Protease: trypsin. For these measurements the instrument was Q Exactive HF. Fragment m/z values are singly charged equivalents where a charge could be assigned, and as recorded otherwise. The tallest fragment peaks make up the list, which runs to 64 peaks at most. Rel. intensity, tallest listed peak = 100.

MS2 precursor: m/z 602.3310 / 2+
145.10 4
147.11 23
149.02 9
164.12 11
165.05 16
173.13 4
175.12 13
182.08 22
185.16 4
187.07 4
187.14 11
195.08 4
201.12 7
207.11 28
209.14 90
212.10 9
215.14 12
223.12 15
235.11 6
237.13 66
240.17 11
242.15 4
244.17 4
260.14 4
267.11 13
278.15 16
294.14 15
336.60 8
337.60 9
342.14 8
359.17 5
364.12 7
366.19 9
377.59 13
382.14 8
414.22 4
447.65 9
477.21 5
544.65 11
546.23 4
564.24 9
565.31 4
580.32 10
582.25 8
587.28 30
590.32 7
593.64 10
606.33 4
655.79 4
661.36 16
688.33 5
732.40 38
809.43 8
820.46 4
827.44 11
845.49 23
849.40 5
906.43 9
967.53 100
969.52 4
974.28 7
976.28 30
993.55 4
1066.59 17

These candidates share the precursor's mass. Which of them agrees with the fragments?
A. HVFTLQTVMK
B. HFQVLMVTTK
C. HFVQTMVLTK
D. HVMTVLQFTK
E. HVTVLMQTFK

A; HVFTLQTVMK. Match counts for b and y ions: 9 for A, 2 for B, 3 for C, 5 for D and 5 for E.

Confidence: 99%
What each peak is: y1+ = 147.11 | int TV-CO = 173.13 | int TL-CO = 187.14 | int TV = 201.12 | a2+ = 209.14 | int TL = 215.14 | b2+ = 237.13 | int LQ = 242.15 | y2-H2O+ = 260.14 | y2+ = 278.15 | b3-H2O+ = 366.19 | b7++ = 414.22 | b5-H2O+ = 580.32 | y5+ = 606.33 | b7-H2O+ = 809.43 | y7+ = 820.46 | b7+ = 827.44 | y8+ = 967.53 | y9+ = 1066.59